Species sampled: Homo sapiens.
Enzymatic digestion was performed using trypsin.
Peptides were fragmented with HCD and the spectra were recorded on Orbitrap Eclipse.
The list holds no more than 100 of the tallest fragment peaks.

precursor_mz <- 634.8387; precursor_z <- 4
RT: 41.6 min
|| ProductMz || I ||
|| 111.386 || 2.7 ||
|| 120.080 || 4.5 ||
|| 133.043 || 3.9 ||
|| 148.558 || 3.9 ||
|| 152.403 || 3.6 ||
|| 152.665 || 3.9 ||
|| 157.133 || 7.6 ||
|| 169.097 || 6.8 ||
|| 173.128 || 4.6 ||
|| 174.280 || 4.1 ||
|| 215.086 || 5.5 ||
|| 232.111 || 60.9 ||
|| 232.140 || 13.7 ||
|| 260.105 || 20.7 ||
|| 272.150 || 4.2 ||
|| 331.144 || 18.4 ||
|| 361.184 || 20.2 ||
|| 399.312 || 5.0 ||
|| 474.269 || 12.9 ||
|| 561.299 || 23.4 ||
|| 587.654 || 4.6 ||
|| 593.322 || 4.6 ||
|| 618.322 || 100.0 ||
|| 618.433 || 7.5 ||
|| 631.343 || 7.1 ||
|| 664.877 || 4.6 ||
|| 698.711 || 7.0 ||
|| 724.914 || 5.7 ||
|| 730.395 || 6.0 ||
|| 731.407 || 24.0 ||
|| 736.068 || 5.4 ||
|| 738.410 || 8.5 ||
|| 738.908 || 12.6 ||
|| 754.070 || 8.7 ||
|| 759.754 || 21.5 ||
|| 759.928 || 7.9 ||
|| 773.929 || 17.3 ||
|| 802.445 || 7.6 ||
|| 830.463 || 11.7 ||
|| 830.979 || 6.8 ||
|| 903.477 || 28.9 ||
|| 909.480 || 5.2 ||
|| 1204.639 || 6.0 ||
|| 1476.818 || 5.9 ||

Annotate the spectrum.
232.140 [y2], 361.184 [y3], 474.269 [y4], 561.299 [y5], 618.322 [y6], 731.407 [y7], 802.445 [y8], 1204.639 [y12], 909.480 [y17++], 736.068 [y20+++], 759.754 [y21+++], 260.105 [b2], 331.144 [b3], 903.477 [b16++], 272.150 [y5-H2O++], 133.043 [a1], 232.111 [a2], 120.080 [Imm-F]

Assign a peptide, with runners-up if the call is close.
C[Carbamidomethyl]VAIFKDKQNKPTGFALGSIEGR (confidence 99%)

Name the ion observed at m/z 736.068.
The signal at m/z 736.068 corresponds to y20+++, namely the last 20 residues (IFKDKQNKPTGFALGSIEGR), charge 3+.

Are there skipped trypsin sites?
Total missed: 2 (after K6 and K8).